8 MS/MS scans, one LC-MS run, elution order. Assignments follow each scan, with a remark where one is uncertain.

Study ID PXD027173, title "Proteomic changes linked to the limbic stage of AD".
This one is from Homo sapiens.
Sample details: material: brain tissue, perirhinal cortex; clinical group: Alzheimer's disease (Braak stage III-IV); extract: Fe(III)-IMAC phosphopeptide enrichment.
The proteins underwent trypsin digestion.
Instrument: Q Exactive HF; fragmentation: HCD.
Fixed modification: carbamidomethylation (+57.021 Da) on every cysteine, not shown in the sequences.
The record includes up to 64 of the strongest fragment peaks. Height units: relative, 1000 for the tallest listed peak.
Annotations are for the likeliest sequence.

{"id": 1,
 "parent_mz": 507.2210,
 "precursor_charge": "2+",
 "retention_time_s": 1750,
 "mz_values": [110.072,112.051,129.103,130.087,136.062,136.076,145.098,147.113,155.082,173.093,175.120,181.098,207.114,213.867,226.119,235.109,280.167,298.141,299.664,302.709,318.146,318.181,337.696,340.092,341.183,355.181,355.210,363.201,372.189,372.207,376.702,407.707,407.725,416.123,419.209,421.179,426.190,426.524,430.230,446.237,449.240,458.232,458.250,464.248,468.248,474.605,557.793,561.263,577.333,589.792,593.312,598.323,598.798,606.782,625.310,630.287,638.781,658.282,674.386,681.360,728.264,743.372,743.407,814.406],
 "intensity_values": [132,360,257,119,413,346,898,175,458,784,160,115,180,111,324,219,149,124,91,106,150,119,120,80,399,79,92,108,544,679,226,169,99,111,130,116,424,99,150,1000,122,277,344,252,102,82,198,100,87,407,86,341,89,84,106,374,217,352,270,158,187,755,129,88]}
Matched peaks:
m/z 175.12: y1+
m/z 446.24: y4+
m/z 561.26: y5+
m/z 728.26: y6+
m/z 421.18: y7++
m/z 173.09: b2+
m/z 630.29: y6-H3PO4+
m/z 743.37: y7-H3PO4+
m/z 372.19: y7-H3PO4++
m/z 814.41: y8-H3PO4+
m/z 407.71: y8-H3PO4++
m/z 155.08: b2-H2O+
m/z 145.10: a2+
m/z 458.23: parent-H3PO4++
Candidate: TALS[Phospho]DPSSR
ID confidence: 0.99
Other candidates: none
Modifications: phosphorylation on S4
Intensity explained: 38%
Bond coverage: 5 of 8
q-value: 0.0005

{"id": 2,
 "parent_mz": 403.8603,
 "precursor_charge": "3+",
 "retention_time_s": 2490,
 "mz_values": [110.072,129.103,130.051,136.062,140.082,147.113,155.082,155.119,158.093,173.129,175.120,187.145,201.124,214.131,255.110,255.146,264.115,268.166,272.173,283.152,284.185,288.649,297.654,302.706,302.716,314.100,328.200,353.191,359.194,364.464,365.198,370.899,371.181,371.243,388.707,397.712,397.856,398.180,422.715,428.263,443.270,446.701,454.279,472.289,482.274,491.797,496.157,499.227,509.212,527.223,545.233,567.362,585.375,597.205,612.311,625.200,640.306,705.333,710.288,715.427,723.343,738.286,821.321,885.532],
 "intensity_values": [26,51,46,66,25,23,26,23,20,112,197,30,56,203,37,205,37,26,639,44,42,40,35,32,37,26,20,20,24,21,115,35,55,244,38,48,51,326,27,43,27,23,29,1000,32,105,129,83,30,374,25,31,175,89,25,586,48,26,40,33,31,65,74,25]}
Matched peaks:
m/z 175.12: y1+
m/z 272.17: y2+
m/z 371.24: y3+
m/z 472.29: y4+
m/z 585.38: y5+
m/z 214.13: b2+
m/z 496.16: b4+
m/z 625.20: b5+
m/z 738.29: b6+
m/z 158.09: y1-NH3+
m/z 255.15: y2-NH3+
m/z 454.28: y4-H2O+
m/z 567.36: y5-H2O+
m/z 284.19: y5-H2O++
m/z 283.15: b3-H3PO4+
m/z 527.22: b5-H3PO4+
m/z 264.12: b5-H3PO4++
m/z 640.31: b6-H3PO4+
m/z 821.32: b7-H2O+
m/z 371.18: b7-H3PO4++
m/z 597.21: a5+
m/z 710.29: a6+
m/z 397.86: parent-H2O+++
m/z 173.13: TV-CO internal
m/z 201.12: TV internal
Candidate: RGS[Phospho]DELTVPR
ID confidence: 0.99
Other candidates: none
Modifications: phosphorylation on S3
Intensity explained: 72%
Bond coverage: 7 of 9
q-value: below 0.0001

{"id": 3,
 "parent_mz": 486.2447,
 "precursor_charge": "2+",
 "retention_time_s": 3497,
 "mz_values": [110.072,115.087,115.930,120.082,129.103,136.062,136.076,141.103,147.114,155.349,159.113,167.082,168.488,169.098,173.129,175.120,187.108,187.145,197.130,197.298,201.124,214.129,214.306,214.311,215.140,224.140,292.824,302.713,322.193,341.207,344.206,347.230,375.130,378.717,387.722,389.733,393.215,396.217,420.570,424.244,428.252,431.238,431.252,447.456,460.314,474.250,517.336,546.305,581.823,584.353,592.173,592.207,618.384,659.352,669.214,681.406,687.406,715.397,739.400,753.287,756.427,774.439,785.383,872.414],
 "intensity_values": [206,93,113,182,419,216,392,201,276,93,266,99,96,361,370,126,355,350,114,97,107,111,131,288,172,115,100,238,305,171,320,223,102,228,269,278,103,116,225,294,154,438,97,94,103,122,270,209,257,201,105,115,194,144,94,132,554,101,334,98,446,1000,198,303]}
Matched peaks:
m/z 147.11: y1+
m/z 347.23: y3+
m/z 460.31: y4+
m/z 517.34: y5+
m/z 618.38: y6+
m/z 785.38: y7+
m/z 872.41: y8+
m/z 187.11: b2+
m/z 129.10: y1-H2O+
m/z 687.41: y7-H3PO4+
m/z 344.21: y7-H3PO4++
m/z 774.44: y8-H3PO4+
m/z 387.72: y8-H3PO4++
m/z 169.10: b2-H2O+
m/z 159.11: a2+
Candidate: VSS[Phospho]TGLSLK
ID confidence: 0.98
Other candidates: none
Modifications: phosphorylation on S3
Intensity explained: 36%
Bond coverage: 7 of 8
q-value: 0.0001

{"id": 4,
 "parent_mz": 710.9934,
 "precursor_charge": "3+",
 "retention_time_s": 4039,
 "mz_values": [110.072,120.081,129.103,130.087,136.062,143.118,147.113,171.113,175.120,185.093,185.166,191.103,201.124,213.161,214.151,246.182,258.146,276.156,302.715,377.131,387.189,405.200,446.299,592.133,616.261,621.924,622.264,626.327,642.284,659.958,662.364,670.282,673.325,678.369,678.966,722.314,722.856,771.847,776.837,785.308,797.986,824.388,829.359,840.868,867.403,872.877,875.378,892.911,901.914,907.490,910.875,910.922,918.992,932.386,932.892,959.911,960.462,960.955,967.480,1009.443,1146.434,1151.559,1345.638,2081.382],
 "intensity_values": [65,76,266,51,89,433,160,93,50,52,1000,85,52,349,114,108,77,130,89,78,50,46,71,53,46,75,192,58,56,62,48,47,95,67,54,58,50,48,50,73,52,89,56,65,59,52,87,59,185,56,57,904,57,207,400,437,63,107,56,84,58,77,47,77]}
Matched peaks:
m/z 147.11: y1+
m/z 246.18: y2+
m/z 446.30: y4+
m/z 722.31: y12++
m/z 771.85: y13++
m/z 829.36: y14++
m/z 872.88: y15++
m/z 959.91: y17++
m/z 1009.44: y18++
m/z 213.16: b2+
m/z 129.10: y1-H2O+
m/z 130.09: y1-NH3+
m/z 824.39: y7-H2O+
m/z 907.49: y8-H3PO4+
m/z 1151.56: y10-H3PO4+
m/z 616.26: y10-H2O++
m/z 1345.64: y12-H3PO4+
m/z 673.33: y12-H3PO4++
m/z 722.86: y13-H3PO4++
m/z 867.40: y16-H3PO4++
m/z 910.92: y17-H3PO4++
m/z 960.46: y18-H3PO4++
m/z 185.17: a2+
m/z 201.12: SL internal
m/z 377.13: SSSD internal
m/z 110.07: imm(H)
m/z 960.96: y18-H3PO4++ iso1
Candidate: IVSSSDVGHDEYS[Phospho]TQSLVK
ID confidence: 0.70
Other candidates: IVSSSDVGHDEYST[Phospho]QSLVK, 0.25
Same sequence; the site is what is uncertain.

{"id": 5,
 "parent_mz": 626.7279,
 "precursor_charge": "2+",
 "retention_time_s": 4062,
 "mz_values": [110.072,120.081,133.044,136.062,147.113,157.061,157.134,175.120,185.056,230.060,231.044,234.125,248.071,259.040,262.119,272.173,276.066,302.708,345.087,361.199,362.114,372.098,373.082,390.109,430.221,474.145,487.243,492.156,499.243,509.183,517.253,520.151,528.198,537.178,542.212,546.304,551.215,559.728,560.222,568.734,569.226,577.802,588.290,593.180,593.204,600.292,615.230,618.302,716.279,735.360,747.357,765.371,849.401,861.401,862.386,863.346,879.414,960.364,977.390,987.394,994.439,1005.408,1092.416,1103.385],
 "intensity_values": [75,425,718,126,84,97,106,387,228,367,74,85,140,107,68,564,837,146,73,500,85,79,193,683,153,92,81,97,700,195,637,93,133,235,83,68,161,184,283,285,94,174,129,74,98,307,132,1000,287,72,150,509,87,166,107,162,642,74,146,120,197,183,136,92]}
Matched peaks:
m/z 175.12: y1+
m/z 361.20: y2+
m/z 528.20: y3+
m/z 615.23: y4+
m/z 716.28: y5+
m/z 863.35: y6+
m/z 977.39: y7+
m/z 1092.42: y8+
m/z 276.07: b2+
m/z 390.11: b3+
m/z 537.18: b4+
m/z 430.22: y3-H3PO4+
m/z 517.25: y4-H3PO4+
m/z 618.30: y5-H3PO4+
m/z 765.37: y6-H3PO4+
m/z 879.41: y7-H3PO4+
m/z 960.36: y7-NH3+
m/z 994.44: y8-H3PO4+
m/z 372.10: b3-H2O+
m/z 373.08: b3-NH3+
m/z 520.15: b4-NH3+
m/z 133.04: a1+
m/z 248.07: a2+
m/z 362.11: a3+
m/z 509.18: a4+
m/z 234.13: NF-CO internal
m/z 262.12: NF internal
m/z 120.08: imm(F)
Candidate: CDNFTSS[Phospho]WR
ID confidence: 0.99
Other candidates: none
Modifications: phosphorylation on S7
Intensity explained: 60%
Bond coverage: 8 of 8
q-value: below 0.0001

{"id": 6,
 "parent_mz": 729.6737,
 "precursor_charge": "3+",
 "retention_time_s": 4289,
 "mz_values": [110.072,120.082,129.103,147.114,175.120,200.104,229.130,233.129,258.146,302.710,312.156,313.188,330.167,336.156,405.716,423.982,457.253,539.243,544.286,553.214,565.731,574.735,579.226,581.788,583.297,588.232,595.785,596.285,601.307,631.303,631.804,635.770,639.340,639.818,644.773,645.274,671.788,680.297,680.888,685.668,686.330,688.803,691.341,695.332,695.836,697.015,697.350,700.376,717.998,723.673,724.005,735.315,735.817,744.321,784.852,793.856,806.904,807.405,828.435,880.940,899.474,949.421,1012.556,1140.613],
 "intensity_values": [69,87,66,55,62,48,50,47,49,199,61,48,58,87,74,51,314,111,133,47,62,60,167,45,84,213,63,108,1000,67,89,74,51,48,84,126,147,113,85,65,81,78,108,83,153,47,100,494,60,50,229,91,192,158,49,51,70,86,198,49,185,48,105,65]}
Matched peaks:
m/z 175.12: y1+
m/z 457.25: y5+
m/z 229.13: y5++
m/z 544.29: y6+
m/z 601.31: y7+
m/z 700.38: y8+
m/z 828.44: y9+
m/z 899.47: y10+
m/z 1012.56: y11+
m/z 1140.61: y13+
m/z 639.34: y14++
m/z 330.17: b3+
m/z 588.23: b10++
m/z 644.77: b11++
m/z 680.30: b12++
m/z 744.32: b13++
m/z 793.86: b14++
m/z 583.30: y7-H2O+
m/z 405.72: y9-H2O++
m/z 806.90: y17-H3PO4++
m/z 312.16: b3-H2O+
m/z 596.29: b5-H2O+
m/z 949.42: b8-H3PO4+
m/z 539.24: b10-H3PO4++
m/z 579.23: b10-H2O++
m/z 595.79: b11-H3PO4++
m/z 635.77: b11-H2O++
m/z 631.30: b12-H3PO4++
m/z 695.33: b13-H3PO4++
m/z 735.32: b13-H2O++
m/z 784.85: b14-H2O++
m/z 697.02: parent-H3PO4+++
m/z 723.67: parent-H2O+++
m/z 200.10: AQ internal
m/z 313.19: LAQ internal
m/z 110.07: imm(H)
m/z 120.08: imm(F)
m/z 631.80: b12-H3PO4++ iso1
m/z 645.27: b11++ iso1
m/z 697.35: parent-H3PO4+++ iso1
m/z 807.41: y17-H3PO4++ iso1
Candidate: ESLFHS[Phospho]EHGALAQVGSPGAGR
ID confidence: 0.95
Other candidates: none
Modifications: phosphorylation on S6
Intensity explained: 72%
Bond coverage: 11 of 20
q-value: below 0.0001

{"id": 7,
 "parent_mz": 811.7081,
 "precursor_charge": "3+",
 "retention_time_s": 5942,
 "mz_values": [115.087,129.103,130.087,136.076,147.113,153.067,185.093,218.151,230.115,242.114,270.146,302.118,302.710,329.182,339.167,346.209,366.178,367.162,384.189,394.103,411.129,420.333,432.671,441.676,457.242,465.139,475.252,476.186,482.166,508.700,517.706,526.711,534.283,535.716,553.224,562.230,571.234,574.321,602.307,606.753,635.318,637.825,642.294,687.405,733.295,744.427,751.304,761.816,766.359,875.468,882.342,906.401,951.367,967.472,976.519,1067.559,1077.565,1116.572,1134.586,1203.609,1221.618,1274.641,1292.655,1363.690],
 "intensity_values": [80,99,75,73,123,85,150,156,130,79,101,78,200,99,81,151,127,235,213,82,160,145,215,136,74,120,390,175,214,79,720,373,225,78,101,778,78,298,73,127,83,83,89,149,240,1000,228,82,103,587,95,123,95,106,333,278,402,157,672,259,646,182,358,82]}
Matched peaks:
m/z 147.11: y1+
m/z 218.15: y2+
m/z 346.21: y3+
m/z 475.25: y4+
m/z 574.32: y5+
m/z 687.41: y6+
m/z 744.43: y7+
m/z 875.47: y8+
m/z 976.52: y9+
m/z 1077.57: y10+
m/z 1134.59: y11+
m/z 1221.62: y12+
m/z 1292.66: y13+
m/z 1363.69: y14+
m/z 230.12: b2+
m/z 411.13: b3+
m/z 482.17: b4+
m/z 751.30: b7+
m/z 882.34: b8+
m/z 129.10: y1-H2O+
m/z 130.09: y1-NH3+
m/z 329.18: y3-NH3+
m/z 457.24: y4-H2O+
m/z 1116.57: y11-H2O+
m/z 1203.61: y12-H2O+
m/z 602.31: y12-H2O++
m/z 1274.64: y13-H2O+
m/z 637.83: y13-H2O++
m/z 967.47: y20-H2O++
m/z 394.10: b3-NH3+
m/z 384.19: b4-H3PO4+
m/z 465.14: b4-NH3+
m/z 733.30: b7-H2O+
m/z 951.37: b9-H2O+
m/z 270.15: PAT internal
Candidate: QTT[Phospho]APATMSTAASGTTMGLVEQAK
ID confidence: 0.65
Other candidates: QT[Phospho]TAPATMSTAASGTTMGLVEQAK, 0.30
Same sequence; the site is what is uncertain.

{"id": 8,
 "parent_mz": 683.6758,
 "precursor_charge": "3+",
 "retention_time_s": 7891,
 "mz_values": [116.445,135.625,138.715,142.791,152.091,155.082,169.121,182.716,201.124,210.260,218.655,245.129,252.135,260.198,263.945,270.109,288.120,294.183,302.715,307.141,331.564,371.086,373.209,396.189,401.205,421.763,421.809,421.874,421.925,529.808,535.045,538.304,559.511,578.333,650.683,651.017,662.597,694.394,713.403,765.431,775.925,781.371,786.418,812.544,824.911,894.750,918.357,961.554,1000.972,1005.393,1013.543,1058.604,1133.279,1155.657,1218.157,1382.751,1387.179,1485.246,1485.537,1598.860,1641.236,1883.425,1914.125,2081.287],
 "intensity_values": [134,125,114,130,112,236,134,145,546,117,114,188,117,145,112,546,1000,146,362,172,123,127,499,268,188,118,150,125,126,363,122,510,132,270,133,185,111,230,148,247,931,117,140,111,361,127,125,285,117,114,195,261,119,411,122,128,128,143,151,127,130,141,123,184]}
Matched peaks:
m/z 294.18: y2+
m/z 538.30: y4+
m/z 694.39: y6+
m/z 765.43: y7+
m/z 961.55: y9+
m/z 1058.60: y10+
m/z 529.81: y10++
m/z 1155.66: y11+
m/z 578.33: y11++
m/z 824.91: y16++
m/z 288.12: b3+
m/z 401.21: b4+
m/z 1382.75: y14-H3PO4+
m/z 775.93: y16-H3PO4++
m/z 155.08: b2-H2O+
m/z 270.11: b3-H2O+
m/z 373.21: a4+
m/z 651.02: parent-H3PO4+++
m/z 245.13: PF internal
Candidate: ATDIPASAS[Phospho]PPPVAGVPFFK
ID confidence: 0.75
Other candidates: ATDIPAS[Phospho]ASPPPVAGVPFFK, 0.20
Same sequence; the site is what is uncertain.